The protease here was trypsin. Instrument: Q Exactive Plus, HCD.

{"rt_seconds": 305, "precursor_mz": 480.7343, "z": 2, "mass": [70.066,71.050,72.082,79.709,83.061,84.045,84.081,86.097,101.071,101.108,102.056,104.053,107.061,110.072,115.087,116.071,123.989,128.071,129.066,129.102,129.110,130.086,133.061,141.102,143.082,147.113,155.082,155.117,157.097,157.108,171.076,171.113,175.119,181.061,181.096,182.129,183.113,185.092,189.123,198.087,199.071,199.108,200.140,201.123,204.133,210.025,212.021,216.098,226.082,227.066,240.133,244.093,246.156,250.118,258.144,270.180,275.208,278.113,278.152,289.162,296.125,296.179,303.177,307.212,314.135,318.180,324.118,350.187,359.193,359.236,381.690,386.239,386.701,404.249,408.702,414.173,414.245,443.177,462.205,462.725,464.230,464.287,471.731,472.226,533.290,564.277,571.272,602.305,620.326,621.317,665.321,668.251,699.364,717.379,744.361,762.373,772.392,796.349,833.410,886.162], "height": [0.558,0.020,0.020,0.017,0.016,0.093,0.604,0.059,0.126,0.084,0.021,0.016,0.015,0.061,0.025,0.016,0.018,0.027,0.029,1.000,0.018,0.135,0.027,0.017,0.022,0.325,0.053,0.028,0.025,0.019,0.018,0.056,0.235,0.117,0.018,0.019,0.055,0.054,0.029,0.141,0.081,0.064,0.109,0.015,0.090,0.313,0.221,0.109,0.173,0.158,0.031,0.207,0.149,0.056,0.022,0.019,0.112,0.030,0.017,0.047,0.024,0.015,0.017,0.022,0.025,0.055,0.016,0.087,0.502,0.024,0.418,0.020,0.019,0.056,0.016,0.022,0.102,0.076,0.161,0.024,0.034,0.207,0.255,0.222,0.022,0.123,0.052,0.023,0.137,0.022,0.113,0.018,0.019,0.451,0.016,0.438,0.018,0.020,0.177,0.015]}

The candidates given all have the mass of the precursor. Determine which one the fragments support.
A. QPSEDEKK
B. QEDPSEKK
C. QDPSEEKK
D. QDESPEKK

C

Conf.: 0.99
Ions assigned: 147.113: y1 +K | 275.208: y2 +K | 404.249: y3 +E | 533.290: y4 +E | 620.326: y5 +S | 717.379: y6 +P | 359.193: y6^2 | 244.093: b2 +QD | 129.102: y1-18 | 130.086: y1-17 | 386.239: y3-18 | 258.144: y4-18^2 | 699.364: y6-18 | 350.187: y6-18^2 | 226.082: b2-18 | 227.066: b2-17 | 324.118: b3-17 | 668.251: b6-18 | 796.349: b7-18 | 101.071: a1 | 216.098: a2 | 471.731: prec-18^2 | 472.226: prec-17^2 | 296.125: internal PSE-18 | 314.135: internal PSE | 443.177: internal PSEE | 571.272: internal PSEEK | 70.066: P immonium | 84.045: E-18 immonium | 84.081: K-17 immonium | 101.108: K immonium | 102.056: E immonium